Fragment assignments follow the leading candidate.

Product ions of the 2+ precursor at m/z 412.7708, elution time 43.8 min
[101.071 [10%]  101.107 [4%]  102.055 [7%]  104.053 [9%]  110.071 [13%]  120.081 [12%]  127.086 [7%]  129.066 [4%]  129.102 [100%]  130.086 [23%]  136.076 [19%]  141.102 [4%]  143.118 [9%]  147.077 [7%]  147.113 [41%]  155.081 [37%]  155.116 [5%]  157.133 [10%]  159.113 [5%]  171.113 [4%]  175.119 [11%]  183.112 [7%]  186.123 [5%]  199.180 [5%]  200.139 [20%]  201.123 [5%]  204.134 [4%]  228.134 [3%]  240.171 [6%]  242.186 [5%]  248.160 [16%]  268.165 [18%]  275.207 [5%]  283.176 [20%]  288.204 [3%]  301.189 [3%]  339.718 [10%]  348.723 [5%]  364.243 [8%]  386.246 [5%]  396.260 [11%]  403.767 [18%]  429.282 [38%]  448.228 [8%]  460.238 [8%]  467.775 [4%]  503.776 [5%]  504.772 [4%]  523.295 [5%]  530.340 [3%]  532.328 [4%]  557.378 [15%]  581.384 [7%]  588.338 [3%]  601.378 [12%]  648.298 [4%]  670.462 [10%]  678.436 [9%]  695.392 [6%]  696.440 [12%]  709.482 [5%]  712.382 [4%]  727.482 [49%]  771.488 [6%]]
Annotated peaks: 147.113 = y1 | 275.207 = y2 | 429.282 = y4 | 557.378 = y5 | 670.462 = y6 | 727.482 = y7 | 364.243 = y7++ | 155.081 = b2 | 268.165 = b3 | 396.260 = b4 | 339.718 = b7++ | 129.102 = y1-H2O | 130.086 = y1-NH3 | 532.328 = b6-H2O | 127.086 = a2 | 240.171 = a3 | 403.767 = precursor-H2O++ | 143.118 = GI-CO internal | 171.113 = GI internal | 186.123 = GK internal | 242.186 = IK internal | 283.176 = KPG internal | 101.107 = imm K
Proposed sequence: PGIKPGKK [99%]
Chemical formula: C38H69N11O9 | Share of listed intensity explained: 60% | Backbone bonds with an ion: 6 of 7 | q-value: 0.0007 | Precursor neutral mass: 823.527 Da | Cleavage: one end was not made by the enzyme | Order not fixed by the main ion series: P5-G6

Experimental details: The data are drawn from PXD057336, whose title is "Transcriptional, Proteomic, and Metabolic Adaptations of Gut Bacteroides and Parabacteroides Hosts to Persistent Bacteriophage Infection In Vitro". The proteins were cleaved with trypsin. Note that the data were acquired on Orbitrap Exploris 480 with HCD fragmentation.